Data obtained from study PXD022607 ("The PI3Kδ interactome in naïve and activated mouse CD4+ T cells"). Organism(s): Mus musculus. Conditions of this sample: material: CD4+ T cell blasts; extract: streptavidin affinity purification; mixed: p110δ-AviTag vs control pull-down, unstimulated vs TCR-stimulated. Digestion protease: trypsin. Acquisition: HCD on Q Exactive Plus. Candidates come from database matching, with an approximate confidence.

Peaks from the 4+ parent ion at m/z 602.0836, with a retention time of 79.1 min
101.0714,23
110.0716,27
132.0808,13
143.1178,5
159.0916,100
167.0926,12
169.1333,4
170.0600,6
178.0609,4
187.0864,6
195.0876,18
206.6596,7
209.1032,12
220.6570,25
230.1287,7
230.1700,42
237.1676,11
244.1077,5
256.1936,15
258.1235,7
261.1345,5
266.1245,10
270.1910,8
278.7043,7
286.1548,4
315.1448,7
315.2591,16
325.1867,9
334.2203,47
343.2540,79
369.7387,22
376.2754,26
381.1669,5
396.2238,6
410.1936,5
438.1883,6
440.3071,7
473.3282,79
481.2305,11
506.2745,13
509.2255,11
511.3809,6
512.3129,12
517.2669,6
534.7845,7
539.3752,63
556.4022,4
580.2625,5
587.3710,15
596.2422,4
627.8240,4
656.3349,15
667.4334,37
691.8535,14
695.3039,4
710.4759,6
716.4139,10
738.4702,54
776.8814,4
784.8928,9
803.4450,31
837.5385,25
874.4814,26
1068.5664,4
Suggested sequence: (tmt)-IPVQAVWAGWGHASENPK(tmt)
Conf.: very high, 99%
Mods: a TMT 6/10/11-plex tag on the N-terminus and a TMT 6/10/11-plex tag on K18
Theoretical neutral mass: 2404.3057 Da
Intensity explained: 78%
Backbone bonds with an ion: 17 of 17
Precursor neutral mass: 2404.305 Da
Residues the ladder does not order: none
Assigned peaks: 101.0714 is imm(Q); 110.0716 is imm(H); 159.0916 is imm(W); 167.0926 is GH-CO internal; 195.0876 is GH internal; 209.1032 is HA internal; 230.1287 is WA-CO internal; 230.1700 is intact tag; 237.1676 is y2++; 244.1077 is GW internal; 258.1235 is WA internal; 266.1245 is GHA internal; 286.1548 is VW internal; 315.1448 is WAG internal; 315.2591 is a1+; 325.1867 is PVQ internal; 343.2540 is b1+; 376.2754 is y1+; 381.1669 is WGH internal; 396.2238 is PVQA internal; 438.1883 is GWGH internal; 440.3071 is b2+; 473.3282 is y2+; 506.2745 is y7++; 511.3809 is a3+; 534.7845 is y8++; 539.3752 is b3+; 587.3710 is y3+; 627.8240 is y9++; 656.3349 is y10++; 667.4334 is b4+; 691.8535 is y11++; 710.4759 is a5+; 716.4139 is y4+; 738.4702 is b5+; 784.8928 is y12++; 803.4450 is y5+; 837.5385 is b6+; 874.4814 is y6+; 1068.5664 is y8+